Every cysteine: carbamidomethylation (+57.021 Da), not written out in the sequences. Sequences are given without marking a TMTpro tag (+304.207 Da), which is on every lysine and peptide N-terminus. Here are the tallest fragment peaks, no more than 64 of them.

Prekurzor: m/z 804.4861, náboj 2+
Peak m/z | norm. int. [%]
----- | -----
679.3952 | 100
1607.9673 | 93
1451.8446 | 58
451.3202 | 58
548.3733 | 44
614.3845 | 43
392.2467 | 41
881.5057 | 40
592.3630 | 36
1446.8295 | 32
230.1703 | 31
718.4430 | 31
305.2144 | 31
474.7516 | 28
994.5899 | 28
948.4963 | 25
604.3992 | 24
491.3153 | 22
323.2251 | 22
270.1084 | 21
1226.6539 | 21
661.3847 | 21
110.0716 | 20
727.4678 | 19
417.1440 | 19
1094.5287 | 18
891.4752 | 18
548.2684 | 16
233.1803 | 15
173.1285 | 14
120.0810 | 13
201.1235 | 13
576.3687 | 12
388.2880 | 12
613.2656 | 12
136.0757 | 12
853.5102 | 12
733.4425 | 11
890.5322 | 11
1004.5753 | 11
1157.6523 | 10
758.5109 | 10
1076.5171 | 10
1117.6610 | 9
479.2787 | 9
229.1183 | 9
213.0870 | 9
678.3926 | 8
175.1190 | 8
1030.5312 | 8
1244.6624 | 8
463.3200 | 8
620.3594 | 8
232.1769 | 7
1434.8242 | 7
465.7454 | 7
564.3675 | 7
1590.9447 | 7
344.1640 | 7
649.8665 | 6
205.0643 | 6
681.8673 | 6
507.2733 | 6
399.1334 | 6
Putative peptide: SVLNYIYK
Conf.: 99%
Modifications: only the fixed ones
Elemental formula: C64[13C]14H124N12[15N]4O19
Mass error: -0.2 ppm
Cleavages seen: 7 of 7
Protein's organism: Python bivittatus
Identified fragments:
parent 1607.9673
y1 451.3202
y2 614.3845
b1 392.2467
b5 881.5057
b4 718.4430
intact tag 305.2144
b6 994.5899
b3 604.3992
b2 491.3153
y3 727.4678
imm Y 136.0757
a5 853.5102
y4 890.5322
y5 1004.5753
b7 1157.6523
y6 1117.6610
a2 463.3200

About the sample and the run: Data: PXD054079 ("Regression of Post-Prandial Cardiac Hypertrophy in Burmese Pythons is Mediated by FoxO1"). Source species: Python bivittatus. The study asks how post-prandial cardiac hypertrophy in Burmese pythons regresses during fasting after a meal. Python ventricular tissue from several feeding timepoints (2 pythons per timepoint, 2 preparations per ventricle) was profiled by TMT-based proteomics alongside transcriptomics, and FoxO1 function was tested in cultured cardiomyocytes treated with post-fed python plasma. Sample conditions: material: heart ventricle tissue; mixed: pooled feeding timepoints (TMT multiplex). The protease here was trypsin. Which instrument? Q Exactive HF-X. Processing: isotope clusters collapsed and converted to charge 1; other peaks left as measured.